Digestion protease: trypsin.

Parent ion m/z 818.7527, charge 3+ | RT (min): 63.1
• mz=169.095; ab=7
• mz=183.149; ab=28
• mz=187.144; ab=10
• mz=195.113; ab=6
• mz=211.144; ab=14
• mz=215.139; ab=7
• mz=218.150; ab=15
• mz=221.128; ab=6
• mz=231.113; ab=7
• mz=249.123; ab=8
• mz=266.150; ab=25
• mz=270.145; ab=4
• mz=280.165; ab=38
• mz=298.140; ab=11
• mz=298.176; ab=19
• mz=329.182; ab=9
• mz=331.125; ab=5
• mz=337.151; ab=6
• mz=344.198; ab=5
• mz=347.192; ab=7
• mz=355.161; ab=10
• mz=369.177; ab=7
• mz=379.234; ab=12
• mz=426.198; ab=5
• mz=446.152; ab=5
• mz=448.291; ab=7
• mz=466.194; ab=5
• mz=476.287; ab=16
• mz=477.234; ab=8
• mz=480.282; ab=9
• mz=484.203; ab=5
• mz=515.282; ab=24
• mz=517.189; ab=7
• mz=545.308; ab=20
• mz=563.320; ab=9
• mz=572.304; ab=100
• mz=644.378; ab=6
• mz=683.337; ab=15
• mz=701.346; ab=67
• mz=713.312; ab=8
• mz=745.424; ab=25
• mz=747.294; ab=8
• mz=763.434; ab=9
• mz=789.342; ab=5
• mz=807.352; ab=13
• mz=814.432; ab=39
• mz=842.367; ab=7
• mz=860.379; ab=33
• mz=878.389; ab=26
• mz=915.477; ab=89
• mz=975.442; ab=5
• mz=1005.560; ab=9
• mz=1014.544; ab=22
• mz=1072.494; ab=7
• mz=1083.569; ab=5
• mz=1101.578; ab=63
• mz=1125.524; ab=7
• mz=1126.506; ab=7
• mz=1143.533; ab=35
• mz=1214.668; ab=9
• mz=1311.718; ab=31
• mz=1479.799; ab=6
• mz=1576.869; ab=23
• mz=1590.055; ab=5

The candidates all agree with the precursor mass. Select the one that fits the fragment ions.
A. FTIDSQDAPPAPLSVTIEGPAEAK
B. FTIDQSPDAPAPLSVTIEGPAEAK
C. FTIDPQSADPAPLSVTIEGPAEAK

Which one? A, FTIDSQDAPPAPLSVTIEGPAEAK. The number of matched b and y ions is 20 for A, 17 for B and 17 for C.

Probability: 0.99
Peak identities: 169.095 internal-AP, 183.149 internal-PL-CO, 187.144 internal-TI-CO, 195.113 internal-PP, 211.144 internal-PL, 215.139 internal-TI, 218.150 y2, 221.128 a2, 231.113 b2-H2O, 249.123 b2, 266.150 internal-APP, 280.165 internal-PLS-H2O, 298.140 internal-PAE, 298.176 internal-PLS, 329.182 y3-H2O, 331.125 internal-DSQ, 344.198 b3-H2O, 347.192 y3, 355.161 internal-EGPA, 369.177 internal-PAEA, 379.234 internal-PAPL, 446.152 internal-DSQD, 476.287 internal-PPAPL, 477.234 b4, 515.282 y5, 563.320 internal-PPAPLS, 572.304 y6, 683.337 y7-H2O, 701.346 y7, 789.342 b7-H2O, 807.352 b7, 814.432 y8, 860.379 b8-H2O, 878.389 b8, 915.477 y9, 975.442 b9, 1014.544 y10, 1072.494 b10, 1083.569 y11-H2O, 1101.578 y11, 1125.524 b11-H2O, 1126.506 b11-NH3, 1143.533 b11, 1214.668 y12, 1311.718 y13, 1479.799 y15, 1576.869 y16